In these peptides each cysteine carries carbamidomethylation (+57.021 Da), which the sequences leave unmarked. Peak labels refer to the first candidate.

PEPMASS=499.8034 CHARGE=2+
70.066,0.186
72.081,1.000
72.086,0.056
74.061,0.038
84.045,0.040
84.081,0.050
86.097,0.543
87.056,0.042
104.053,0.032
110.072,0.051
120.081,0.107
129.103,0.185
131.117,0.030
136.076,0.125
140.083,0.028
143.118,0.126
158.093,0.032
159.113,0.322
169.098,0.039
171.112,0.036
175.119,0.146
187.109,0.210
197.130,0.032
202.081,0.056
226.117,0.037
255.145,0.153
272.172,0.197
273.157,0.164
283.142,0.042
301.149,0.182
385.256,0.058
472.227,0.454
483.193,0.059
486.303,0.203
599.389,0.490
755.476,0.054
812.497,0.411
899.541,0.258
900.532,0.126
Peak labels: [(175.119, "y1"), (272.172, "y2"), (385.256, "y3"), (486.303, "y4"), (599.389, "y5"), (755.476, "y7"), (812.497, "y8"), (899.541, "y9"), (187.109, "b2"), (301.149, "b4"), (158.093, "y1-NH3"), (255.145, "y2-NH3"), (169.098, "b2-H2O"), (226.117, "b3-H2O"), (283.142, "b4-H2O"), (159.113, "a2"), (273.157, "a4"), (202.081, "internal SGG"), (70.066, "immonium P"), (72.081, "immonium V"), (74.061, "immonium T"), (86.097, "immonium L/I")]
Putative peptide: VSGGVLTIPR (confidence 0.99)
Mass error: +0.2 ppm | Matched intensity: 75% | Bonds covered: 9 of 9 | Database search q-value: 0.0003 | From protein: Basement membrane-specific heparan sulfate proteoglycan core protein (DPMN_129146, A0A9D4H579) | Protein positions: 111-120 | Protein's organism: Dreissena polymorpha | Order taken from the database: none

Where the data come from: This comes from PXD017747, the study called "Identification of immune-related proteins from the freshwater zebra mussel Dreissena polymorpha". Sampled organism(s): Dreissena polymorpha. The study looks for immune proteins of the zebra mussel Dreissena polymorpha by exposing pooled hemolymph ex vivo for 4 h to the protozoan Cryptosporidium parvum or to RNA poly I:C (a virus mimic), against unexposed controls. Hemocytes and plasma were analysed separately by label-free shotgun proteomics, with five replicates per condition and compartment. Proteins were subjected to digestion with trypsin. Source instrument: Q Exactive HF.